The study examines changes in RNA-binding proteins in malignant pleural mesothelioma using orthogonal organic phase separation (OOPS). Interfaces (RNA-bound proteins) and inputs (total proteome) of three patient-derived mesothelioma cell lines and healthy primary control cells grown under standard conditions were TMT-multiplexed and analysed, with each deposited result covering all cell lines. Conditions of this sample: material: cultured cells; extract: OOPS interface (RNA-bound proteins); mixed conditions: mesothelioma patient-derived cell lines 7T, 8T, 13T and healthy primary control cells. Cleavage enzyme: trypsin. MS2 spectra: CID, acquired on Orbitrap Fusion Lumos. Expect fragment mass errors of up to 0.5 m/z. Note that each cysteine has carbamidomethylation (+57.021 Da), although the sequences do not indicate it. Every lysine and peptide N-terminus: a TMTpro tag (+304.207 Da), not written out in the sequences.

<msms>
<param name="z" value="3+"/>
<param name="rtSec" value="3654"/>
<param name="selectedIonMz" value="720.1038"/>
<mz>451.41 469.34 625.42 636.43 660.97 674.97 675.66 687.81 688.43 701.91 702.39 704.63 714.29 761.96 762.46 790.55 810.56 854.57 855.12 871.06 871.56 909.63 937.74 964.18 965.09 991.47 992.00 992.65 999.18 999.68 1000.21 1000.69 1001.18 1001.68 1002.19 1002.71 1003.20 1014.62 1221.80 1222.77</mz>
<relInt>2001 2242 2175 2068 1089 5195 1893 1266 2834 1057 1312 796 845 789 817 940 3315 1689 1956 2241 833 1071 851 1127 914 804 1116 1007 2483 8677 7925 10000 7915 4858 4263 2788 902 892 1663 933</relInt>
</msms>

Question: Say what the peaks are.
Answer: 451.41 y1+; 636.43 y3+; 810.56 y5+; 909.63 y6+; 1221.80 y9+; 871.06 y11++; 937.74 b3+; 469.34 b3++; 625.42 b6++; 674.97 b7++; 761.96 b9++; 790.55 b10++; 854.57 b11++; 714.29 precursor-H2O+++; 1222.77 y9+ isotope

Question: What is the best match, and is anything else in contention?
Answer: LSKPSQVSSGQK [0.99]

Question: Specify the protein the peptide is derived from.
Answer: Ribosome biogenesis protein BMS1 homolog (BMS1, Q14692), residues 617 to 628.

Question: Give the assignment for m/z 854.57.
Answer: For m/z 854.57, the assignment is b11++: the first 11 residues (LSKPSQVSSGQ), charge 2+.

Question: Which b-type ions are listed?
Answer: b3, b6, b7, b9, b10 and b11.